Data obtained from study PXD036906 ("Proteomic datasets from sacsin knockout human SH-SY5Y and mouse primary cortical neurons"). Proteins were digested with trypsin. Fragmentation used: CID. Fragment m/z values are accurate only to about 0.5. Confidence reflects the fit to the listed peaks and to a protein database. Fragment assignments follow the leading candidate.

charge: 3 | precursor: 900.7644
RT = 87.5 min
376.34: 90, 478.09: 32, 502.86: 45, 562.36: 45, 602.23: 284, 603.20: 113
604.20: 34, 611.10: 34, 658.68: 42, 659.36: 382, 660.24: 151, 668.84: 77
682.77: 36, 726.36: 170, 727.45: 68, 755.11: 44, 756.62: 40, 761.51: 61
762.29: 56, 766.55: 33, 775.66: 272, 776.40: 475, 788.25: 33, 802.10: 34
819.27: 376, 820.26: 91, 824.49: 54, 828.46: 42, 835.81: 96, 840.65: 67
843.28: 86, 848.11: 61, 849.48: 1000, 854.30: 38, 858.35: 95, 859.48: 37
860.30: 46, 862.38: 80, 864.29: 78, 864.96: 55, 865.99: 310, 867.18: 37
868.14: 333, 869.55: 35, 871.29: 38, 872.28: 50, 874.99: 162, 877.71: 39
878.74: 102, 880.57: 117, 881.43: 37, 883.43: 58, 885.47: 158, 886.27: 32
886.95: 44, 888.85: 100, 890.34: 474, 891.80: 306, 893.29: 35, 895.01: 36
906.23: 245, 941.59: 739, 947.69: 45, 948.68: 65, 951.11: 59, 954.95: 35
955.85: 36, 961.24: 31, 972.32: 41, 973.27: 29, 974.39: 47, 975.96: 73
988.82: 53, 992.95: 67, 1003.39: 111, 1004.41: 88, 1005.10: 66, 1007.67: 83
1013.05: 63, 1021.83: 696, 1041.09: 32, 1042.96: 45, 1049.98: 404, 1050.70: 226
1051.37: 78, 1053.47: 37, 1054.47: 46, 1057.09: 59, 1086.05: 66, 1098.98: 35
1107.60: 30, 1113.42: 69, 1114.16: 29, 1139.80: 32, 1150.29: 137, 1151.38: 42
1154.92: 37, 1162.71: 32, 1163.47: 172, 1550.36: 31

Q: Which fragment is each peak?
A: y1 (376.34), y3 (602.23), y3 M+1 (603.20), y4 (659.36), y4 M+1 (660.24), b9^2 (668.84), y10^2 (682.77), b10^2 (726.36), b11^2 (775.66), y5 (819.27), y5 M+1 (820.26), b12^2 (849.48), y6-18 (872.28), y6 (890.34), b13^2 (906.23), b14^2 (941.59), y7 (1003.39), y7 M+1 (1004.41), b15^2 (1021.83), b16^2 (1049.98), b18^2 (1163.47)

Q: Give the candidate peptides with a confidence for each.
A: (tmt)-C(cam)LHDFFGDDDVFIAC(cam)GPEK(tmt) [almost certain, 99%]